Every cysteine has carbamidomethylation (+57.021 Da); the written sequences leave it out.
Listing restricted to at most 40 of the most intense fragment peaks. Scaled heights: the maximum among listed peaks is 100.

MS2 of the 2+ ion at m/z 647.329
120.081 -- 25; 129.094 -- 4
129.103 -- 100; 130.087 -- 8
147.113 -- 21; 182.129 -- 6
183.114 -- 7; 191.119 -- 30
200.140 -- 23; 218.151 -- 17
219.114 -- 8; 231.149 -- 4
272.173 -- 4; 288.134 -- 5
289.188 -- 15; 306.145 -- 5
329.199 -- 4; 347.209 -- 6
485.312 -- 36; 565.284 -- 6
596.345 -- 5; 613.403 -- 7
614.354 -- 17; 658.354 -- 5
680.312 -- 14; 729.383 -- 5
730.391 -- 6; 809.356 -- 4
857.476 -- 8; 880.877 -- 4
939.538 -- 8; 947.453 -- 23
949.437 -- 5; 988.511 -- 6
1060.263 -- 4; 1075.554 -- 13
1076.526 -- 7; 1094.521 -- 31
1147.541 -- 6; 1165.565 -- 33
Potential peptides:
* KAFSMDEPVAAK: 99%
Mods: none
Formula: C57H92N14O18S
Calculated monoisotopic mass: 1292.6435 Da
Intensity explained: 86%
Bonds covered: 9 of 11
From protein: G-protein coupled receptor family C group 5 member C (GPRC5C, Q9NQ84)
Protein positions: 341-352
Species: Homo sapiens
Precursor neutral mass: 1292.643 Da
Peak labels: 120.08 (immonium F) | 129.10 (y1-H2O+) | 130.09 (y1-NH3+) | 147.11 (y1+) | 182.13 (b2-H2O+) | 183.11 (b2-NH3+) | 191.12 (int(AF-CO)) | 200.14 (b2+) | 218.15 (y2+) | 219.11 (int(AF)) | 288.13 (int(AFS-H2O)) | 289.19 (y3+) | 306.15 (int(AFS)) | 329.20 (b3-H2O+) | 347.21 (b3+) | 485.31 (y5+) | 565.28 (b5+) | 596.35 (y6-H2O+) | 614.35 (y6+) | 680.31 (b6+) | 729.38 (y7+) | 809.36 (b7+) | 947.45 (y9+) | 1076.53 (b10+) | 1094.52 (y10+) | 1147.54 (b11+) | 1165.57 (y11+)

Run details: Sample origin: Homo sapiens. The experiment used HCD for fragmentation.